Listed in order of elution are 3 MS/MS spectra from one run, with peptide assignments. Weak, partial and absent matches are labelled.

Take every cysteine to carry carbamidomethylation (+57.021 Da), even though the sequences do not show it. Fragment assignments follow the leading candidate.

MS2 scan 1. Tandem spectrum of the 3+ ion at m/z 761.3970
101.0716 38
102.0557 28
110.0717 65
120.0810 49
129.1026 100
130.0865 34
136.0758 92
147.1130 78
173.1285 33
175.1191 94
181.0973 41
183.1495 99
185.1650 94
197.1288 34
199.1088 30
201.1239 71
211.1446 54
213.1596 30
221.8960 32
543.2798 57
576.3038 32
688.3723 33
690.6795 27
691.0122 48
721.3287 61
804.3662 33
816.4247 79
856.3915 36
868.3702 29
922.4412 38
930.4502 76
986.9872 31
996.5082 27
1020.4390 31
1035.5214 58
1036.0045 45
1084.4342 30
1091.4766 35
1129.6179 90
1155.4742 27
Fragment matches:
- y1 +K, 147.11
- y15²⁺, 930.45
- y16²⁺ +I, 986.99
- y17²⁺ +P, 1035.52
- y17³⁺, 690.68
- b2 +VI, 213.16
- y1-H2O, 129.10
- y1-NH3, 130.09
- a2, 185.17
- imm Q, 101.07
- imm E, 102.06
- y17³⁺ isotope, 691.01
Best hit: VIPIQCNIRNEEEVN(deam)NLVK
Confidence: very low
Lower-ranked matches: VIPIQCNIRN(deam)EEEVNNLVK (very low); VIPIQCNIRNEEEVNN(deam)LVK (very low); VIPIQ(deam)CNIRNEEEVNNLVK (very low)
The peaks do not settle the modification site.

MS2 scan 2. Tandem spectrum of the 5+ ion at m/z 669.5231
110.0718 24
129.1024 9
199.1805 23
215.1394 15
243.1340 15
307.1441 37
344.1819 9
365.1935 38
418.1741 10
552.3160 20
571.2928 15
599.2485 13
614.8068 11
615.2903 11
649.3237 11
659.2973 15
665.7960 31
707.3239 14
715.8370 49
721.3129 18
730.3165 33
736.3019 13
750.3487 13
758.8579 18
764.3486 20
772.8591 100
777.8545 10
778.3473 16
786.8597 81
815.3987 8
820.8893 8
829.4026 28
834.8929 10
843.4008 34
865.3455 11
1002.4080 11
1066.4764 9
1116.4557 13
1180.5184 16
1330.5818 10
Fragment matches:
- y2 +CK, 307.14
- y4 +YE, 599.25
- y5 +H, 736.30
- y6 +E, 865.35
- y7 +H, 1002.41
- y8 +N, 1116.46
- y10 +TL, 1330.58
- y10²⁺, 665.80
- y11²⁺ +E, 730.32
- y12²⁺ +I, 786.86
- y13²⁺ +I, 843.40
- b3 +LNH, 365.19
- b10²⁺, 571.29
- b11²⁺ +S, 614.81
- b13²⁺ +SD, 715.84
- b14²⁺ +N, 772.86
- b15²⁺ +I, 829.40
- y1-H2O, 129.10
- y3-H2O, 418.17
- y11-H2O²⁺, 721.31
- y12-H2O²⁺, 777.85
- y12-NH3²⁺, 778.35
- y13-NH3²⁺, 834.89
- b12-H2O²⁺, 649.32
- b13-NH3²⁺, 707.32
- b14-NH3²⁺, 764.35
- b15-NH3²⁺, 820.89
- int(TL), 215.14
- int(IE), 243.13
- int(IET), 344.18
- imm H, 110.07
Best hit: LNHPVTHVDQSSDNIIIETLNHEHYECK as its M+1 isotope
Confidence: high

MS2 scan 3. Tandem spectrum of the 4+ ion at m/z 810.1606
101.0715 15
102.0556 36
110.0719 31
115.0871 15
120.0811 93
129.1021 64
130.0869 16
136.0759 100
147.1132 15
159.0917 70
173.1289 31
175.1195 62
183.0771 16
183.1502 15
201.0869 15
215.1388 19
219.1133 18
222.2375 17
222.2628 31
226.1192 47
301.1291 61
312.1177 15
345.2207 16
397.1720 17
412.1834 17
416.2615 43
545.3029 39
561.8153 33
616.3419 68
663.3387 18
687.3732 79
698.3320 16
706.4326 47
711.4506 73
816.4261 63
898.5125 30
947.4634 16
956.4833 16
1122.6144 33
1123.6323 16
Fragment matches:
- y1 +R, 175.12
- y3 +GI, 345.22
- y4 +A, 416.26
- y5 +E, 545.30
- y6 +A, 616.34
- y7 +A, 687.37
- y8 +E, 816.43
- y13²⁺, 663.34
- b17²⁺, 956.48
- b2-NH3, 183.08
- b3-NH3, 312.12
- b17-H2O²⁺, 947.46
- a1, 101.07
- int(AE), 201.09
- int(TL), 215.14
- int(PPDS), 397.17
- imm E, 102.06
- imm H, 110.07
- imm Y, 136.08
Best hit: QAEAILSNQEYTLAHLEPPDSLEAAEAGIR as its M+1 isotope
Confidence: high

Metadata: The sample comes from Homo sapiens. Experimental condition: material: liver tissue; method: LC-MS/MS, Q Exactive HF. The digestion used trypsin. Precursor fragmentation: HCD.